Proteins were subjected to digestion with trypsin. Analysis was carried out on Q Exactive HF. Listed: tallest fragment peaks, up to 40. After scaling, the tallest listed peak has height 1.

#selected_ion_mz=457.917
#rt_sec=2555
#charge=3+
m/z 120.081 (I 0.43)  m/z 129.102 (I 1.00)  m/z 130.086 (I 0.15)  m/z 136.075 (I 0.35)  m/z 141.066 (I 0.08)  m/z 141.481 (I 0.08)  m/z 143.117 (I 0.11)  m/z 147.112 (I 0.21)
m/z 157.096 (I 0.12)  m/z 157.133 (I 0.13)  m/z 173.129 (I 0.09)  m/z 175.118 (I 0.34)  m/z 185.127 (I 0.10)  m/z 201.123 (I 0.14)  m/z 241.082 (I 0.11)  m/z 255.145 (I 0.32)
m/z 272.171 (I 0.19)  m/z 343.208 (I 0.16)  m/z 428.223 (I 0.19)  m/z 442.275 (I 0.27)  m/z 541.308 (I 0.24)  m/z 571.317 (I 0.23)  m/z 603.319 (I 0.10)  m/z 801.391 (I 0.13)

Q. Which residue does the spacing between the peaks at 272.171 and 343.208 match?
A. Measured gap 71.037 versus residue mass 71.037: a match to alanine (A).

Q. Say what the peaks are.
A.
- 175.118: y1 +R
- 272.171: y2 +P
- 343.208: y3 +A
- 442.275: y4 +V
- 571.317: y5 +E
- 157.096: b2 +VG
- 428.223: b4 +RD
- 541.308: b5 +L
- 255.145: y2-17
- 129.102: a2
- 136.075: Imm-Y

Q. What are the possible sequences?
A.
1. VGRDLPYEVAPR - 99%

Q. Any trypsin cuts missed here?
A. 1: after R3.

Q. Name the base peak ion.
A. The peak at m/z 129.102 comes from a2, that is, the first 2 residues (VG), charge 1+, minus CO.

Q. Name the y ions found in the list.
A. y1, y2, y3, y4 and y5.